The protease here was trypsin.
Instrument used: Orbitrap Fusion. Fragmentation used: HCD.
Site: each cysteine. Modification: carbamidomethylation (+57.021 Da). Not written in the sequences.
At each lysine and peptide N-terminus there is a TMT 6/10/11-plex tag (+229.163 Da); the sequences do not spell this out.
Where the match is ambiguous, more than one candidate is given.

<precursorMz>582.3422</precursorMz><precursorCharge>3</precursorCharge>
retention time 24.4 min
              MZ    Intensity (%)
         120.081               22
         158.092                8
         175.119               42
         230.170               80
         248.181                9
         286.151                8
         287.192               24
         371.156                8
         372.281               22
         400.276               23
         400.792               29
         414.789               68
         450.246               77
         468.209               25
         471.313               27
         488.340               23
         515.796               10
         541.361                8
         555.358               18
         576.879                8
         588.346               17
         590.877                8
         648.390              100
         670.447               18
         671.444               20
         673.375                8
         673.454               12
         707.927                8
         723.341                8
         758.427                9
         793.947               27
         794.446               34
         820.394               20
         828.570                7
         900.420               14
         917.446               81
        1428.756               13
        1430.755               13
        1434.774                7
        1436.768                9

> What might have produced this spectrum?
GIAKPPSADFQR
Match probability: 99%
Other candidates: none in contention

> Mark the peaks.
- 120.081: Imm-F
- 158.092: y1-17
- 175.119: y1
- 230.170: tag ion
- 286.151: y2-17
- 287.192: b1
- 371.156: internal PSAD
- 372.281: a2
- 400.276: b2
- 414.789: b4(2+)
- 450.246: y3
- 468.209: internal PPSAD
- 471.313: b3
- 555.358: b7(2+)
- 590.877: b8(2+)
- 648.390: b9(2+)
- 673.375: y10(2+)
- 723.341: y6
- 820.394: y7
- 828.570: b4
- 900.420: y8-17
- 917.446: y8

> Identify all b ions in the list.
b1, b2, b3, b4, b7, b8 and b9.

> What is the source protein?
Immunoglobulin-binding protein 1 (Igbp1, O08836), residues 285 to 296.

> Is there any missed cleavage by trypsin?
Missed sites: 0.

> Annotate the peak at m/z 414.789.
m/z 414.789: b4(2+), the first 4 residues (GIAK), charge 2+.